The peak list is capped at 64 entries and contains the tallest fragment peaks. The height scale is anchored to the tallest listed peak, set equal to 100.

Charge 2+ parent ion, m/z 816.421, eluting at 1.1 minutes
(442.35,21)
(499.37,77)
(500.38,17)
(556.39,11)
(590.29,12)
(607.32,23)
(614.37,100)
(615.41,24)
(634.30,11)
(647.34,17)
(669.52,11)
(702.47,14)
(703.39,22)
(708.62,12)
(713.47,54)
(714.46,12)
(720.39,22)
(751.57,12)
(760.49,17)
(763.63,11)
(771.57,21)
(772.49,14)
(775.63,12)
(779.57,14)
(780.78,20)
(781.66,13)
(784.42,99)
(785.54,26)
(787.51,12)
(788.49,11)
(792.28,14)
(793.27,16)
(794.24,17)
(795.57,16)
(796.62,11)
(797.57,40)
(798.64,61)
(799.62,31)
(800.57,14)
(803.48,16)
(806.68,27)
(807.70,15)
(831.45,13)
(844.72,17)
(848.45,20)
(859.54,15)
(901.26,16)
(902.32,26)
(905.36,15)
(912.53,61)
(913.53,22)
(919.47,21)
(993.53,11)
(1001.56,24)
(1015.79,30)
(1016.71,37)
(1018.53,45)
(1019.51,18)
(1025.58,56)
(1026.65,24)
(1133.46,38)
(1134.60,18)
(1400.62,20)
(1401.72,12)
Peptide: TDLNYLQAVDGPIGR, probability 99%
Modified residues: none | Calculated monoisotopic mass: 1630.8315 Da | Bonds covered: 9 of 14 | Measured neutral mass: 1630.827 Da | Residues whose order the peaks leave open: T1-D2, L3-Y5, P12-I13, G14-R15
Interpreted peaks: 442.35: y4, 499.37: y5, 500.38: y5 iso1, 590.29: b5-NH3, 607.32: b5, 614.37: y6, 615.41: y6 iso1, 702.47: b6-H2O, 703.39: b6-NH3, 708.62: y13^2, 713.47: y7, 714.46: y7 iso1, 720.39: b6, 784.42: y8, 785.54: y8 iso1, 831.45: b7-NH3, 848.45: b7, 912.53: y9, 913.53: y9 iso1, 919.47: b8, 1001.56: b9-NH3, 1018.53: b9, 1019.51: b9 iso1, 1025.58: y10, 1026.65: y10 iso1, 1133.46: b10, 1134.60: b10 iso1, 1400.62: b13, 1401.72: b13 iso1

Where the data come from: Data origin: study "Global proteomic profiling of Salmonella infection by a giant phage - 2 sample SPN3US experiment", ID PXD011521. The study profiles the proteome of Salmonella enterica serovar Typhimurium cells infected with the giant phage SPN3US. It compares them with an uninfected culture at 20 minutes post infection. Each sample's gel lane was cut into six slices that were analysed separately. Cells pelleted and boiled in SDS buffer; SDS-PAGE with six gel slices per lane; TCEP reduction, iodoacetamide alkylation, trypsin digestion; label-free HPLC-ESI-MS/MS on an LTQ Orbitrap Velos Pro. Proteolytic enzyme: trypsin. MS instrument: LTQ Orbitrap Velos. Low-resolution MS/MS; allow 0.5 m/z on fragment masses.